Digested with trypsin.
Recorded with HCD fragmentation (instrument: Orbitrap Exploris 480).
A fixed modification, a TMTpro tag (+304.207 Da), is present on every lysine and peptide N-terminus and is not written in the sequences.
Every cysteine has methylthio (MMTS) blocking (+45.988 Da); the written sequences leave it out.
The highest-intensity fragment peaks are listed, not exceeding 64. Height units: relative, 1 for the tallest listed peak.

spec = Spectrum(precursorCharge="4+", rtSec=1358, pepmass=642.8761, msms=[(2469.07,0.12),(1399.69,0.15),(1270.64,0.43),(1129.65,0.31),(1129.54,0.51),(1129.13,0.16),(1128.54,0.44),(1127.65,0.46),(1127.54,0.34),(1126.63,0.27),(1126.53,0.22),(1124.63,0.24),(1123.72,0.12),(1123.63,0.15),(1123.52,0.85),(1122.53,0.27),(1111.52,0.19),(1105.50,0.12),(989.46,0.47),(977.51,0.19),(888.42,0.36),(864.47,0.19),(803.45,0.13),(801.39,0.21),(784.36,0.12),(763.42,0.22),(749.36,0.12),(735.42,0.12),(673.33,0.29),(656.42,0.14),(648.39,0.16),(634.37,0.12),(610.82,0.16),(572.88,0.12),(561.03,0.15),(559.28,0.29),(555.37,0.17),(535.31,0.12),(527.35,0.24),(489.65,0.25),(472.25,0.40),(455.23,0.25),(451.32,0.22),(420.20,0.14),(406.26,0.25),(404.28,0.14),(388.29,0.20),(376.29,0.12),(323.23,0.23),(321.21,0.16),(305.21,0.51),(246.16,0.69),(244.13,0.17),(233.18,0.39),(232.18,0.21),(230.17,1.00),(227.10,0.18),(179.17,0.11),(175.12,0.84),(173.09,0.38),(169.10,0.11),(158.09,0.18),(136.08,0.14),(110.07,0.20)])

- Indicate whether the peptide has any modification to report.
  No, none.

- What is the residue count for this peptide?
  The peptide is 15 residues long.

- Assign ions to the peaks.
  y1-NH3 = 158.09, y1 = 175.12, y2 = 246.16, cleaved tag = 305.21, y4-NH3 = 455.23, y4 = 472.25, b5³⁺ = 489.65, b6³⁺ = 527.35, y5 = 559.28, b7³⁺ = 561.03, y6 = 673.33, y7-NH3 = 784.36, y7 = 801.39, y8 = 888.42, y9 = 989.46, y12 = 1270.64, y13 = 1399.69

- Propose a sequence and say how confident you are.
  - KKEPAITSQNSPEAR [confident, 99%]

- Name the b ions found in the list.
  b5, b6 and b7.